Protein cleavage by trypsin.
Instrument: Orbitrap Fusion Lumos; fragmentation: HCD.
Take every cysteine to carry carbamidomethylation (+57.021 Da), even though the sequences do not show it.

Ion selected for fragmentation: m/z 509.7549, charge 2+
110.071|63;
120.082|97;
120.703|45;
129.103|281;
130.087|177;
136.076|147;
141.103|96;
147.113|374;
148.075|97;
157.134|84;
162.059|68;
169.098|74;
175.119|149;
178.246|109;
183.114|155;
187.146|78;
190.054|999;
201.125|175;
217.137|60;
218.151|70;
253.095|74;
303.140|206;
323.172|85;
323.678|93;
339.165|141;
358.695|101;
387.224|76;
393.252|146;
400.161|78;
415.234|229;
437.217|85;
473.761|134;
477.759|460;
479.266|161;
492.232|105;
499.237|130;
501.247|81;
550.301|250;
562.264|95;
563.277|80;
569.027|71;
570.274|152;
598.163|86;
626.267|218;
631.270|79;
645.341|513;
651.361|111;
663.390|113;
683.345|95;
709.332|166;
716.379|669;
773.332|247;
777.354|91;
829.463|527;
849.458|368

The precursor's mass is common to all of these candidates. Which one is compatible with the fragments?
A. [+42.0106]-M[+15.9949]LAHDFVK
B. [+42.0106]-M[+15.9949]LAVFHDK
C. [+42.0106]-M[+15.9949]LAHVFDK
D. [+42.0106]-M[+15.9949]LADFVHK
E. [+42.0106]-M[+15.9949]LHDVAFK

Choice A ([+42.0106]-M[+15.9949]LAHDFVK).

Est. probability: 0.99
Assigned peaks:
- 147.113: y1
- 393.252: y3
- 645.341: y5
- 323.172: y5^2+
- 716.379: y6
- 358.695: y6^2+
- 829.463: y7
- 415.234: y7^2+
- 190.054: b1
- 303.140: b2
- 626.267: b5
- 773.332: b6
- 129.103: y1-H2O
- 130.087: y1-NH3
- 562.264: b5-CH4SO
- 709.332: b6-CH4SO
- 162.059: a1
- 477.759: precursor-CH4SO^2+
- 501.247: precursor-NH3^2+
- 253.095: internal HD
- 437.217: internal LAHD
- 499.237: internal HDFV
- 110.071: imm(H)
- 120.082: imm(F)